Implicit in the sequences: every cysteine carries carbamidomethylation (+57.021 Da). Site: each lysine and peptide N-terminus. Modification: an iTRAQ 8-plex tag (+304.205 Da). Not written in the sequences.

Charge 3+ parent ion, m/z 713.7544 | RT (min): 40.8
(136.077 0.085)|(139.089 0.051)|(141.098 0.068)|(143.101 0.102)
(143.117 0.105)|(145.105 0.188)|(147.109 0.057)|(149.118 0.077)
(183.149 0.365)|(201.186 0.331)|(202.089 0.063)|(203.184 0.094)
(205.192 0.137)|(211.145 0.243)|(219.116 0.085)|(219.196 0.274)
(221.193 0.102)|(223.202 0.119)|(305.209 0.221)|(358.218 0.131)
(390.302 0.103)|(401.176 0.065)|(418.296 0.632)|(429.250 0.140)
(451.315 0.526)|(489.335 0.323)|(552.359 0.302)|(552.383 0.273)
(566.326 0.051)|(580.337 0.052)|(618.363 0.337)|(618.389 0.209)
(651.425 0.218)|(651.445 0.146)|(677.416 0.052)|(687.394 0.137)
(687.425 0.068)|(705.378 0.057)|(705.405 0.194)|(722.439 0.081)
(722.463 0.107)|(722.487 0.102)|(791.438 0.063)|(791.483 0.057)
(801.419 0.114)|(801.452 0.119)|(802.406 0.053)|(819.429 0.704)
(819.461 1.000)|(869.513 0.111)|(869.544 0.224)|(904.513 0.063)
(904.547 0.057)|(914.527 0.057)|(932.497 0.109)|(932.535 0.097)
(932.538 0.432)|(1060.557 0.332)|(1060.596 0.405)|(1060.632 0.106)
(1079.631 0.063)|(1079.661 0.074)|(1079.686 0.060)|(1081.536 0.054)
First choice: LAESNIQPIFAVTK (confidence 99%)
PTMs: only the fixed ones; Formula: C84[13C]14H163N23[15N]2O27; Explained intensity: 41%; Bond coverage: 11 of 13; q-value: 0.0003; Protein match: Integrin beta (ITGB2, A0ABI7ZVN3); Neutral mass: 2138.241 Da; Residues whose order the peaks leave open: E3-S4, P8-I9
Labelled peaks:
(136.077 0.085) = n/a|(139.089 0.051) = n/a|(141.098 0.068) = n/a|(143.101 0.102) = n/a
(143.117 0.105) = n/a|(145.105 0.188) = n/a|(147.109 0.057) = n/a|(149.118 0.077) = n/a
(183.149 0.365) = n/a|(201.186 0.331) = n/a|(202.089 0.063) = n/a|(203.184 0.094) = n/a
(205.192 0.137) = n/a|(211.145 0.243) = n/a|(219.116 0.085) = n/a|(219.196 0.274) = n/a
(221.193 0.102) = n/a|(223.202 0.119) = n/a|(305.209 0.221) = n/a|(358.218 0.131) = n/a
(390.302 0.103) = a1|(401.176 0.065) = n/a|(418.296 0.632) = b1|(429.250 0.140) = int. PIFA
(451.315 0.526) = y1|(489.335 0.323) = b2|(552.359 0.302) = y2|(552.383 0.273) = n/a
(566.326 0.051) = n/a|(580.337 0.052) = n/a|(618.363 0.337) = n/a|(618.389 0.209) = n/a
(651.425 0.218) = y3|(651.445 0.146) = n/a|(677.416 0.052) = a4|(687.394 0.137) = b4-H2O
(687.425 0.068) = n/a|(705.378 0.057) = n/a|(705.405 0.194) = b4|(722.439 0.081) = n/a
(722.463 0.107) = y4|(722.487 0.102) = n/a|(791.438 0.063) = n/a|(791.483 0.057) = n/a
(801.419 0.114) = n/a|(801.452 0.119) = b5-H2O|(802.406 0.053) = n/a|(819.429 0.704) = n/a
(819.461 1.000) = b5|(869.513 0.111) = n/a|(869.544 0.224) = y5|(904.513 0.063) = n/a
(904.547 0.057) = n/a|(914.527 0.057) = b6-H2O|(932.497 0.109) = n/a|(932.535 0.097) = b6
(932.538 0.432) = n/a|(1060.557 0.332) = n/a|(1060.596 0.405) = b7|(1060.632 0.106) = n/a
(1079.631 0.063) = n/a|(1079.661 0.074) = n/a|(1079.686 0.060) = y7|(1081.536 0.054) = n/a

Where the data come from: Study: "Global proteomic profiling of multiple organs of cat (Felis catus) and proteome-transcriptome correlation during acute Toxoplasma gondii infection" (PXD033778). The sample analysed here came from Felis catus. Recorded for this sample: time: 7 days post-infection. enzyme=trypsin. Instrument for these spectra: TripleTOF 5600.